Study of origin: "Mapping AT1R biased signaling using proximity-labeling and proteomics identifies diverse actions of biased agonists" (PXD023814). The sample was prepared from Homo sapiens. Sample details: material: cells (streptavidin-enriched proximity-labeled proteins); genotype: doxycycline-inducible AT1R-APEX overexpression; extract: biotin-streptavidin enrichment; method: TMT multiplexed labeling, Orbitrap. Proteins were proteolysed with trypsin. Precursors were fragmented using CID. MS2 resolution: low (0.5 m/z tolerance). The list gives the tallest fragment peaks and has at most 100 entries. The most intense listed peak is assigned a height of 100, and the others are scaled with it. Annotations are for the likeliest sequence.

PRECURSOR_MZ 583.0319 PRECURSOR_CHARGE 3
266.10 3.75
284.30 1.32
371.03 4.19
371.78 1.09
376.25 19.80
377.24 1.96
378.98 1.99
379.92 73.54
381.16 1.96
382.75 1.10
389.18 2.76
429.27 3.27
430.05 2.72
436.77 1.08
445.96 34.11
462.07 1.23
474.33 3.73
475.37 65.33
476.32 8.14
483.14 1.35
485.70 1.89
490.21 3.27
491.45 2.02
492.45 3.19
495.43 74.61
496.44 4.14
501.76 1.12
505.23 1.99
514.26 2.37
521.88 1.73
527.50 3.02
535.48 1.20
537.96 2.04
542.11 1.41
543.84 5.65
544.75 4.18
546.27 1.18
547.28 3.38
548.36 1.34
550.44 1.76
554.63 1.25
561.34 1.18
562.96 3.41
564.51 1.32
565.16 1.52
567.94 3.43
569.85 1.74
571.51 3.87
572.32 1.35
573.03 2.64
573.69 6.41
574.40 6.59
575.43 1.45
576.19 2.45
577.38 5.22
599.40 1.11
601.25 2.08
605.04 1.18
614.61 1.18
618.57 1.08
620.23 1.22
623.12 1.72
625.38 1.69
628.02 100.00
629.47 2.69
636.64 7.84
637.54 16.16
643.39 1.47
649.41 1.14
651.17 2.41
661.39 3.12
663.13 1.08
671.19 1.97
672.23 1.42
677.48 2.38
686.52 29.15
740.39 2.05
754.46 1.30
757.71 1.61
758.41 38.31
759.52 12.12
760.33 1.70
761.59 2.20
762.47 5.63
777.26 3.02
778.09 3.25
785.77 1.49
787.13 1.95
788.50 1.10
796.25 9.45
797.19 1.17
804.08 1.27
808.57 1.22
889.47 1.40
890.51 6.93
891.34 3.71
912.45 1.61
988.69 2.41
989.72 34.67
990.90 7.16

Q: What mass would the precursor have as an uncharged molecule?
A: Multiplying (m/z − 1.00728) by 3 gives a neutral mass of 1746.074 Da.

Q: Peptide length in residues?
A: Residue count: 12.

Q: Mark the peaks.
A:
| m/z | ion |
|---|---|
| 376.25 | y1 |
| 475.37 | y2 |
| 574.40 | y3 |
| 661.39 | y4 |
| 758.41 | y5 |
| 379.92 | y5 2+ |
| 429.27 | y6 2+ |
| 890.51 | b6 |
| 445.96 | b6 2+ |
| 989.72 | b7 |
| 495.43 | b7 2+ |
| 543.84 | b8 2+ |
| 686.52 | b11 2+ |
| 628.02 | b10-H2O 2+ |
| 377.24 | y1 iso1 |
| 476.32 | y2 iso1 |
| 575.43 | y3 iso1 |
| 759.52 | y5 iso1 |
| 891.34 | b6 iso1 |
| 990.90 | b7 iso1 |

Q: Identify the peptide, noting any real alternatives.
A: [TMT6plex]-EASLFIVPSVVK[TMT6plex] - 0.99

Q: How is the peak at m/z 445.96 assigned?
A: At m/z 445.96 the ion is b6 2+, which denotes the first 6 residues (EASLFI), charge 2+.